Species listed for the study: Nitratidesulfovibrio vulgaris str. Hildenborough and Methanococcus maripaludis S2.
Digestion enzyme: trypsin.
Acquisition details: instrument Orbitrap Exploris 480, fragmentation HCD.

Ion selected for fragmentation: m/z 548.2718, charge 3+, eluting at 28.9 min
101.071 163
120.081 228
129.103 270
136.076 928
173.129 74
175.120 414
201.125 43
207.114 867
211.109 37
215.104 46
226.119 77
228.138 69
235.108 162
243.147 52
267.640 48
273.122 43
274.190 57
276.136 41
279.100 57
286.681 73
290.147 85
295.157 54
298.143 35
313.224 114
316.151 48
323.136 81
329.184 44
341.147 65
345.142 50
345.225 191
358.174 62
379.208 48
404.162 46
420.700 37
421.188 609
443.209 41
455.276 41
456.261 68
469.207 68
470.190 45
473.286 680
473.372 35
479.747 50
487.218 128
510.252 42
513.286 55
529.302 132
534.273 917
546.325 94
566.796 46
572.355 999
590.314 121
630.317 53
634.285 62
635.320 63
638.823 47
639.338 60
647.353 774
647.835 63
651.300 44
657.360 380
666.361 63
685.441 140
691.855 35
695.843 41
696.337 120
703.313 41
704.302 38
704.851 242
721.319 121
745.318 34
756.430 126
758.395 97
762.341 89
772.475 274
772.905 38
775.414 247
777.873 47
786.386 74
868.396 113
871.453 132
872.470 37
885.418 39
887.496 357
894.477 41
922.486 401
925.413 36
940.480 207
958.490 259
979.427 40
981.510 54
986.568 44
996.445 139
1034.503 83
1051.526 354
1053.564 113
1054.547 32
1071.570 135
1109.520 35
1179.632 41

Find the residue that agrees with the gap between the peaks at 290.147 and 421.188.
Taking the difference yields 131.041, in agreement with methionine (M), residue mass 131.040.

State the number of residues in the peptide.
A total of 13 residues.

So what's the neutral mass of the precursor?
1641.794 Da; that is (m/z − 1.00728) times 3.

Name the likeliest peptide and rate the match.
AYDNKEFQIIMDR - near certain

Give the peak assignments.
136.076 imm. Y, 534.273 y4, 207.114 a2, 647.353 y5, 421.188 y3, 175.120 y1, 922.486 y7, 1051.526 y8, 775.414 y6, 704.851 y11^2, 120.081 imm. F, 101.071 imm. Q, 235.108 b2, 996.445 b8, 487.218 internal-DNKE, 590.314 y9^2, 721.319 b6, 696.337 y11-NH3^2, 868.396 b7, 758.395 y6-NH3, 290.147 y2, 1034.503 y8-NH3, 786.386 y12^2, 358.174 internal-DNK, 279.100 internal-YD, 243.147 internal-NK, 379.208 y6-H2O^2, 267.640 y4^2, 777.873 y12-NH3^2, 638.823 y10-NH3^2, 404.162 y3-NH3, 273.122 y2-NH3, 703.313 b6-H2O, 1179.632 y9, 276.136 internal-FQ, 695.843 y11-H2O^2, 979.427 b8-NH3, 1109.520 b9
Probable second peptide in the scan: KAISEQVDSIVQAVR, 3+, precursor 548.31. Ions: 274.190 y2, 313.224 b3, 345.225 y3, 473.286 y4, 529.302 b5, 572.355 y5, 657.360 b6, 685.441 y6, 756.430 b7, 772.475 y7, 871.453 b8, 887.496 y8, 958.490 b9, 986.568 y9, 1071.570 b10